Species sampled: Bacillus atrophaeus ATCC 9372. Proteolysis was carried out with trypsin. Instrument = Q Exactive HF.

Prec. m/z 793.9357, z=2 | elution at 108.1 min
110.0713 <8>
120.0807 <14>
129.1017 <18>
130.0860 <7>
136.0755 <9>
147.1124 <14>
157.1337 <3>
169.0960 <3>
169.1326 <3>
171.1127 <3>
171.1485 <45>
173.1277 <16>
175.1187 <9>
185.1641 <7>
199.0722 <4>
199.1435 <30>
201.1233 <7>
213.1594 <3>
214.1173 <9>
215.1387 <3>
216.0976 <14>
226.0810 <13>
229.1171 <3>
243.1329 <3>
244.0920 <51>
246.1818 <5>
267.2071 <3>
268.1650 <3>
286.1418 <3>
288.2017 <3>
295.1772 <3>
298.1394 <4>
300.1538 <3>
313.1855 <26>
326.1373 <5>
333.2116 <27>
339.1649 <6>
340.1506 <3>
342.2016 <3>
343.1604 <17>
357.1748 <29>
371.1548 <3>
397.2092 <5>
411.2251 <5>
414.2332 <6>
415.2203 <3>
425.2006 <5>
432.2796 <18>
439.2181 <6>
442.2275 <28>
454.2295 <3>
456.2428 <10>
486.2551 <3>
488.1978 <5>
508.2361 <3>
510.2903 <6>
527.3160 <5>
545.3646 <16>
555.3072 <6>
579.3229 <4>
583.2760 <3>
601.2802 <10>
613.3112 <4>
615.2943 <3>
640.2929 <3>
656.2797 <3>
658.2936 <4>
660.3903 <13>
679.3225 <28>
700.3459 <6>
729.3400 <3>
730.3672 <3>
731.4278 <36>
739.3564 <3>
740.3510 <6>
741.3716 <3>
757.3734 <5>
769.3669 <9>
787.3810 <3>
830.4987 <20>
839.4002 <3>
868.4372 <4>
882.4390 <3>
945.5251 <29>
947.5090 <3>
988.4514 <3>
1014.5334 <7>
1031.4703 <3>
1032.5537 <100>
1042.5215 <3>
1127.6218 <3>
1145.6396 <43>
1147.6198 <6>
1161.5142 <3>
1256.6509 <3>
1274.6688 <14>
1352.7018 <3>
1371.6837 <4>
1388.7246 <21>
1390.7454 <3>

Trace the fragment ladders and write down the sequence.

Precursor: m/z 793.9357; charge: 2+; neutral mass: 1585.857 Da.

y series, reading in from the C-terminus, initial value water plus a proton (19.018):
y1 147.1124: +128.0946 = K
y2 246.1818: +99.0694 = V
y3 333.2116: +87.0298 = S
y4 432.2796: +99.0680 = V
y5 545.3646: +113.0850 = L/I
y6 660.3903: +115.0257 = D
y7 731.4278: +71.0375 = A
y8 830.4987: +99.0709 = V
y9 945.5251: +115.0264 = D
y10 1032.5537: +87.0286 = S
y11 1145.6396: +113.0859 = L/I
y12 1274.6688: +129.0292 = E
y13 1388.7246: +114.0558 = N
Intact peptide (MH+) less the final y ion: 198.14 = a gap consistent with V + V

b ladder from the N-terminus, baseline proton = 1.007:
b2 199.1435: +198.1362 = a gap consistent with V + V
b3 313.1855: +114.0420 = N
b4 442.2275: +129.0420 = E
b5 555.3072: +113.0797 = L/I
b7 757.3734: +202.0662 = a mass that would fit A + M, or D + S

What the steps support is [198.1362 Da]NELSDVADLVSVK; they leave the rest open. L stands for leucine or isoleucine, which have the same mass.

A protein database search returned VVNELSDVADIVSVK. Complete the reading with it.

VV accounts for the 198.1362 gap (calc. 198.137).
Whole peptide: calculated 1585.856 Da, measured 1585.857.

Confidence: high, 99%
What each peak is: 129.1017 y(1)-H2O, 130.0860 y(1)-NH3, 147.1124 y(1), 171.1127 int(VA), 171.1485 a(2), 173.1277 int(LS-CO), 185.1641 int(IV-CO), 199.1435 b(2), 201.1233 int(LS), 213.1594 int(IV), 214.1173 int(VN), 215.1387 int(EL-CO), 216.0976 int(NE-CO), 226.0810 int(NE-H2O), 229.1171 int(DI), 243.1329 int(EL), 244.0920 int(NE), 246.1818 y(2), 295.1772 b(3)-H2O, 300.1538 int(ADI), 313.1855 b(3), 333.2116 y(3), 339.1649 int(NEL-H2O), 343.1604 int(VNE), 357.1748 int(NEL), 414.2332 a(4), 415.2203 int(LSDV), 425.2006 b(4)-NH3, 432.2796 y(4), 442.2275 b(4), 456.2428 int(VNEL), 527.3160 a(5), 545.3646 y(5), 555.3072 b(5), 660.3903 y(6), 731.4278 y(7), 739.3564 b(7)-H2O, 740.3510 b(7)-NH3, 757.3734 b(7), 830.4987 y(8), 945.5251 y(9), 1014.5334 y(10)-H2O, 1032.5537 y(10), 1127.6218 y(11)-H2O, 1145.6396 y(11), 1274.6688 y(12), 1371.6837 y(13)-NH3, 1388.7246 y(13)